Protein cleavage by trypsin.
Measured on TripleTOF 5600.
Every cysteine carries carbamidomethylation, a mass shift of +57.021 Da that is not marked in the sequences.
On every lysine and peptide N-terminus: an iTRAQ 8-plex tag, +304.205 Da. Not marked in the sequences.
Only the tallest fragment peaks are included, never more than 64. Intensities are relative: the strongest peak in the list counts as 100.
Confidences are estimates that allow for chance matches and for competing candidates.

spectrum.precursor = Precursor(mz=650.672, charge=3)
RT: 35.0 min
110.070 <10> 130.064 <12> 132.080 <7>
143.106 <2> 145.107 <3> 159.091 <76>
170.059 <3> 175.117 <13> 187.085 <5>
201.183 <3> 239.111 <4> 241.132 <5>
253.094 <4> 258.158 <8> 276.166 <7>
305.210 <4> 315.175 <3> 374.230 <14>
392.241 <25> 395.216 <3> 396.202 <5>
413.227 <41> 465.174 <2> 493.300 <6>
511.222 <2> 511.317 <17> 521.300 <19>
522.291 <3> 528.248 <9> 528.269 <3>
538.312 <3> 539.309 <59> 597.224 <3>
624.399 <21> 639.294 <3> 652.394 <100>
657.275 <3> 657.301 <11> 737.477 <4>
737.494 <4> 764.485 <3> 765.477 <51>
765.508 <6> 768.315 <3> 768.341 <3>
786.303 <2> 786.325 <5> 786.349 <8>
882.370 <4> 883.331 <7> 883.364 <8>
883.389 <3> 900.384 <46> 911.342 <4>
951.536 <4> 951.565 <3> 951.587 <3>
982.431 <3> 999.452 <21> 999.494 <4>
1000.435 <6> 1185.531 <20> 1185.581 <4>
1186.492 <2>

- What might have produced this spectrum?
  SFLIWVNEEDHTR
Confidence: 0.99
Other candidates: none

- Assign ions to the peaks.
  {"H immonium": 110.07, "W immonium": 159.09, "y(1)": 175.12, "internal DH": 253.09, "y(2)-H2O": 258.16, "y(2)": 276.17, "tag ion": 305.21, "b(1)": 392.24, "y(3)-H2O": 395.22, "y(3)-NH3": 396.20, "y(3)": 413.23, "y(4)-NH3": 511.22, "a(2)": 511.32, "b(2)-H2O": 521.30, "y(4)": 528.25, "b(2)": 539.31, "a(3)": 624.40, "y(5)-H2O": 639.29, "b(3)": 652.39, "y(5)": 657.30, "b(4)": 765.48, "y(6)-H2O": 768.32, "y(6)": 786.35, "y(7)-H2O": 882.37, "y(7)-NH3": 883.36, "y(7)": 900.38, "b(5)": 951.57, "y(8)-NH3": 982.43, "y(8)": 999.45, "y(9)": 1185.53}